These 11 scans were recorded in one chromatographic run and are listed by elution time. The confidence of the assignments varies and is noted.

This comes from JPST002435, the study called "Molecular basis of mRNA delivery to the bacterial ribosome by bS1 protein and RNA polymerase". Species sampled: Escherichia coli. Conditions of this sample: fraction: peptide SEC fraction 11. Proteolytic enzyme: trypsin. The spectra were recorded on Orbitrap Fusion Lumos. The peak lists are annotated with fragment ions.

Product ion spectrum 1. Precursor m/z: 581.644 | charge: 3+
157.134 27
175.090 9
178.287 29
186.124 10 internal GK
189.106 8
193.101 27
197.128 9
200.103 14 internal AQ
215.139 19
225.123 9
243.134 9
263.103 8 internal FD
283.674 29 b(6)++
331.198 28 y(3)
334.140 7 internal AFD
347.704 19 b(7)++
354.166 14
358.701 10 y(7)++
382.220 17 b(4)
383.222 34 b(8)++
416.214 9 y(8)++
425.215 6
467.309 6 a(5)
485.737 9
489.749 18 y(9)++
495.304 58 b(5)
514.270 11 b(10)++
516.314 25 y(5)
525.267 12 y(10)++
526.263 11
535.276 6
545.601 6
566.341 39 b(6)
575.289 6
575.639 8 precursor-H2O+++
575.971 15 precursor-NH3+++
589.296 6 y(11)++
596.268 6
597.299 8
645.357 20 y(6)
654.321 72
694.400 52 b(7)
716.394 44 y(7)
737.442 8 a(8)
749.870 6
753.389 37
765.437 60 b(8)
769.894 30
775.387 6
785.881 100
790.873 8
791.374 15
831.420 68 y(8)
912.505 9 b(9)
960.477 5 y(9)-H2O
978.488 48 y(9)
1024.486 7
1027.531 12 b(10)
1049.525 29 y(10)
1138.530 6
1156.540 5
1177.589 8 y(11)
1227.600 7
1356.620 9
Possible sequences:
1) RGPAIAQAFDAEGKPSK, confident, 99%

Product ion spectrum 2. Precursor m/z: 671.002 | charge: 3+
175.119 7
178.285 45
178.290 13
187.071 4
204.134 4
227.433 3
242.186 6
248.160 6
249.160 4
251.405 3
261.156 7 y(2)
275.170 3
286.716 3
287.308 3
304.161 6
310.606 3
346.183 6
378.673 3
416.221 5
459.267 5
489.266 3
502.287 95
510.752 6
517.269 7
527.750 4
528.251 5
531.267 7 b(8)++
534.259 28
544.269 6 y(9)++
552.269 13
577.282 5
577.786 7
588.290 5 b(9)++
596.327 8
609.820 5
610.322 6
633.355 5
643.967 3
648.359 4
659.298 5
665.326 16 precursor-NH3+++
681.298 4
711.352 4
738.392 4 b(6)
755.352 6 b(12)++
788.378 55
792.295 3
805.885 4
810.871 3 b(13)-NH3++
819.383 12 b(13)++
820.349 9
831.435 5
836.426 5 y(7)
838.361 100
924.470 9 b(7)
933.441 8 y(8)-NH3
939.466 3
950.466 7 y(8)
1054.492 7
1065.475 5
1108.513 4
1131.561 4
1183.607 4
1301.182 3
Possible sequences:
1) NQRPELWHNYNGQINK, fairly confident, 90%

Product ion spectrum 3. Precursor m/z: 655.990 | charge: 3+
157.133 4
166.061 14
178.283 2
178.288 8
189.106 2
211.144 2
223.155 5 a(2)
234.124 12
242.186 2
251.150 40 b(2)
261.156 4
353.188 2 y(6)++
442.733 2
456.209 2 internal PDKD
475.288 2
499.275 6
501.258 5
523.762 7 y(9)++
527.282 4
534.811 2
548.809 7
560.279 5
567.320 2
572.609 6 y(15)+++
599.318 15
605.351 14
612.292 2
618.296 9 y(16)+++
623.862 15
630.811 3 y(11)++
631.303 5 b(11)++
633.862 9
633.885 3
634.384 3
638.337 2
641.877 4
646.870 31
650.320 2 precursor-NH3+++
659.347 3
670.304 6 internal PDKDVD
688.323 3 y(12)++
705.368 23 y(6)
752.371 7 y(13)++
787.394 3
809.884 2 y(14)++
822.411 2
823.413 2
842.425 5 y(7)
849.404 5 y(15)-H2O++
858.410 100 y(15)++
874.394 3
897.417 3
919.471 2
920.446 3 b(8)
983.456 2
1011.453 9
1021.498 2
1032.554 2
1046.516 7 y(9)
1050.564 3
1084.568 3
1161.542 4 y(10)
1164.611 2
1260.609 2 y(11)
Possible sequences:
1) IHPDKDVDGFHPYNVGR, confident, 99%

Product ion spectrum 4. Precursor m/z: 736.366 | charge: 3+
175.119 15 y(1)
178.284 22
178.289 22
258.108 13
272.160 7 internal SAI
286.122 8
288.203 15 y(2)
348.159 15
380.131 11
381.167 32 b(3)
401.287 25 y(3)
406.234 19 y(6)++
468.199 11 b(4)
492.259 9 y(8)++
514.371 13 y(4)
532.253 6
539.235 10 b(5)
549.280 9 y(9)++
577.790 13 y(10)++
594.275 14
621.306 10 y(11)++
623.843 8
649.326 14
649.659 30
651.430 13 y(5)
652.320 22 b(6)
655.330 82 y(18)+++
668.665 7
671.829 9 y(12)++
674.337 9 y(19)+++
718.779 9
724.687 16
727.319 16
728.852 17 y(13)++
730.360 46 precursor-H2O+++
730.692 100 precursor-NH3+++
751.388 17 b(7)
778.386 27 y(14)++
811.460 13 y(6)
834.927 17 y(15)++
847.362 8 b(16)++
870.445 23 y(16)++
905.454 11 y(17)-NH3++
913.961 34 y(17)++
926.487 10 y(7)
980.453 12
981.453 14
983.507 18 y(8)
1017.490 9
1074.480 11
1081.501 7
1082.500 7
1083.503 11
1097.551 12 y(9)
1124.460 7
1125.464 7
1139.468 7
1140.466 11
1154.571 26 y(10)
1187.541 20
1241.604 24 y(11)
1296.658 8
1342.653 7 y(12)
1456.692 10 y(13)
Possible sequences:
1) WGHSAIVNTSGNGDC[Carbamidomethyl]HIILR, confident, 99%

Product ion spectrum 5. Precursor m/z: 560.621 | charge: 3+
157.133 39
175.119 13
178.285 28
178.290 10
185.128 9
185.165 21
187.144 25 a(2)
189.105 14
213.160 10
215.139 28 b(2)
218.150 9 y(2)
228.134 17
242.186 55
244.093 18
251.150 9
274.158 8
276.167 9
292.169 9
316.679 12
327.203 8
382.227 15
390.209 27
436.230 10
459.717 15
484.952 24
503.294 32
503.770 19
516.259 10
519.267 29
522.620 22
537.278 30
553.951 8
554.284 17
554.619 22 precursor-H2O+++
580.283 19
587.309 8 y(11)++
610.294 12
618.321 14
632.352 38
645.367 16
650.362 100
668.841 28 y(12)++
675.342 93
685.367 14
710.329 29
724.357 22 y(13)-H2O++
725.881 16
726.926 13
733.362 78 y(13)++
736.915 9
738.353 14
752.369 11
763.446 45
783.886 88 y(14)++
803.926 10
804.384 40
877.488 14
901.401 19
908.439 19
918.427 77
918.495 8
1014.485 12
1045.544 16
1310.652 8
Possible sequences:
1) ITEYEKDANGELVAK, fairly confident, 90%

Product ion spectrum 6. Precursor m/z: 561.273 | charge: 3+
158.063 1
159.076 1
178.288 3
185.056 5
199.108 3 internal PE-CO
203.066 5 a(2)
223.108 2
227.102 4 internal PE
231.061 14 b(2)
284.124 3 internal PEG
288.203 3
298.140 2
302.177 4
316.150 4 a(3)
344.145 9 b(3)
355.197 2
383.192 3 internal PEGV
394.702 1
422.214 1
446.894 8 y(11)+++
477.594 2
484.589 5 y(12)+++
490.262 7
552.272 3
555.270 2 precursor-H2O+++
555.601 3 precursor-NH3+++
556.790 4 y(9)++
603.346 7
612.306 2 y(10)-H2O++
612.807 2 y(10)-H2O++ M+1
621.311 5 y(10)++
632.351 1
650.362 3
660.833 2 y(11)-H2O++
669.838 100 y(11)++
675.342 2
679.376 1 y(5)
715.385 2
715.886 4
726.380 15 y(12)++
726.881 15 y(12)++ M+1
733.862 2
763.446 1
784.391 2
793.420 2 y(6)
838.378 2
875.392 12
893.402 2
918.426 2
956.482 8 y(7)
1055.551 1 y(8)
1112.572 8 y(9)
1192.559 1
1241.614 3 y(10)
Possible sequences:
1) DDLPEGVYNEQFKK, confident, 99%

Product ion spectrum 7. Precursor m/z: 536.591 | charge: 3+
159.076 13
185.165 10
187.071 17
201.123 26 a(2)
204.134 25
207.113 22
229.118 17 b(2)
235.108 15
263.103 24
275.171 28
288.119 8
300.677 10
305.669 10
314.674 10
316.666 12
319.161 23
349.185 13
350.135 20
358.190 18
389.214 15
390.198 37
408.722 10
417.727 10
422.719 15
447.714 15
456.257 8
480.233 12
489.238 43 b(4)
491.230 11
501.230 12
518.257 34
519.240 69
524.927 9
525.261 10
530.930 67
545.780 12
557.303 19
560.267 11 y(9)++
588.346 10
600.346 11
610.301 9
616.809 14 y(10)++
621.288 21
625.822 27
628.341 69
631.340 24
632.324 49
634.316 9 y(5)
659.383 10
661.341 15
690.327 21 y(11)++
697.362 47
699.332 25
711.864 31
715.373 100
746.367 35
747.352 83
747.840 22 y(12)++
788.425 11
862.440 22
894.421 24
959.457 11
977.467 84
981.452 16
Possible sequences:
1) LDM[Oxidation]LNEELSDKER, fairly confident, 90%

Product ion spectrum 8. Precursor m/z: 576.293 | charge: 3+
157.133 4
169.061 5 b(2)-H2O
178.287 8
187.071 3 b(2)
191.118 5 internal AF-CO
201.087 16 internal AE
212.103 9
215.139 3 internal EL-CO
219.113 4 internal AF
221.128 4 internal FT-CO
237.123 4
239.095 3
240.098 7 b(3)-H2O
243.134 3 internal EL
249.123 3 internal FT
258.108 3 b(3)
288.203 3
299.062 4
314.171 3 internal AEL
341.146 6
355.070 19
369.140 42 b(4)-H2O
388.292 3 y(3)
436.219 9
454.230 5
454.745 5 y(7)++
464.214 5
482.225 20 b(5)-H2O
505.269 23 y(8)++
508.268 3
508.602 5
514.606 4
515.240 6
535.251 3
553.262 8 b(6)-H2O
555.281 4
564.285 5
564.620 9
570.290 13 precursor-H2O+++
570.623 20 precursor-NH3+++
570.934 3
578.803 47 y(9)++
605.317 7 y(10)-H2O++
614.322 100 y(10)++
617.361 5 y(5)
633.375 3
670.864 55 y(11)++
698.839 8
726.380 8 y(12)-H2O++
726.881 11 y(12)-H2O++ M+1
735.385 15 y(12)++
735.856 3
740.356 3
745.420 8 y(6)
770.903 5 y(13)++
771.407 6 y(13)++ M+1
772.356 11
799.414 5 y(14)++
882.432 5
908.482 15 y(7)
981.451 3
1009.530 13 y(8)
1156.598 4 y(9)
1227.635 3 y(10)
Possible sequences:
1) EGAELAFTYQNDKLK, confident, 99%

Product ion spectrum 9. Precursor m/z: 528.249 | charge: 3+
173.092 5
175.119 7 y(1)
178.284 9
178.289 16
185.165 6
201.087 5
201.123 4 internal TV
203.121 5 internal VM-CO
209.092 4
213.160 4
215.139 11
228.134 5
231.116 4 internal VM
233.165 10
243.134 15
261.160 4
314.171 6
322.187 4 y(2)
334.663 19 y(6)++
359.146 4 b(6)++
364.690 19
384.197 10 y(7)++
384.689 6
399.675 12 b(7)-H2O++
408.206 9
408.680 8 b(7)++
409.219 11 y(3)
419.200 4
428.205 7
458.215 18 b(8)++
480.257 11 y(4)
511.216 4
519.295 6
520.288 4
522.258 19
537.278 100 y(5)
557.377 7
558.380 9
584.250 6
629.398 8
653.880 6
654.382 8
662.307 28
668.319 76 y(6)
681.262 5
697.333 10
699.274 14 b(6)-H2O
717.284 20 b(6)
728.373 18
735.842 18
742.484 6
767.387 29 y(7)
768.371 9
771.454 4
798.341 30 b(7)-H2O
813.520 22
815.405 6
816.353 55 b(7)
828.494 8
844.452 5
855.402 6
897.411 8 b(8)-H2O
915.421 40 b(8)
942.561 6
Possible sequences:
1) EHGYETVVMGASFR, confident, 99%

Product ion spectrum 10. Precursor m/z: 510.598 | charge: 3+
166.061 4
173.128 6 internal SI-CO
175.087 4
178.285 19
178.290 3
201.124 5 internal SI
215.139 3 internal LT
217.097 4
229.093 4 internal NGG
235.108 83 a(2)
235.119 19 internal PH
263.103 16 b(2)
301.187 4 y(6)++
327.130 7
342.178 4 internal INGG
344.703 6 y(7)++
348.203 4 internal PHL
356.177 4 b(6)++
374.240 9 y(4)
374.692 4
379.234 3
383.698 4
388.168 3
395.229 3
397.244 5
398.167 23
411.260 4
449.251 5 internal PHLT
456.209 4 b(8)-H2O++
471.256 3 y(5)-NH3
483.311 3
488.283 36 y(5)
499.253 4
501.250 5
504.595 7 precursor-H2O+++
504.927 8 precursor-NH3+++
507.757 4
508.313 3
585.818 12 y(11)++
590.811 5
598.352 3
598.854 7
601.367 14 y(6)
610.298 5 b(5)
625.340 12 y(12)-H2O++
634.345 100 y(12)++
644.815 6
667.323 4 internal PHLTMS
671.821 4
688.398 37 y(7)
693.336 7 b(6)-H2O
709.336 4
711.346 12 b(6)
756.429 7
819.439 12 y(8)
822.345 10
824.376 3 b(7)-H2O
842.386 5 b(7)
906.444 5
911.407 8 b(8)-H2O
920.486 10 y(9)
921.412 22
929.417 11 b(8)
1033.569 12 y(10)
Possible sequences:
1) DFPHLTMSINGGIK, confident, 99%

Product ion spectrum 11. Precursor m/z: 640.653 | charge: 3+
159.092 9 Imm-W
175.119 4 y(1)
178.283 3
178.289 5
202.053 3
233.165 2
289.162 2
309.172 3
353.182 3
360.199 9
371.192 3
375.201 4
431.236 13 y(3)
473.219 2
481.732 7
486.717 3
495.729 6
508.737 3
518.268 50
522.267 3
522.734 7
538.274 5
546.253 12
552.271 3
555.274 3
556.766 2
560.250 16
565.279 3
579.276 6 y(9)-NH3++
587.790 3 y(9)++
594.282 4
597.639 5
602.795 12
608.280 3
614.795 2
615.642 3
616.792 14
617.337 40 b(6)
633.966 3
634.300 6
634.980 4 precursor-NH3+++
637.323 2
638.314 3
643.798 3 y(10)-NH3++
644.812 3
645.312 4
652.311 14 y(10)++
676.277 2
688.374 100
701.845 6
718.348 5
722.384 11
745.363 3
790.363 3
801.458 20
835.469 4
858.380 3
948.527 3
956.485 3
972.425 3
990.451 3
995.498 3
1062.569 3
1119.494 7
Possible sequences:
1) VSAVLM[Oxidation]EQGQMIWQQR, tentative, 55%
2) VSAVLMEQGQM[Oxidation]IWQQR, doubtful, 30%
These differ only in where the modification sits.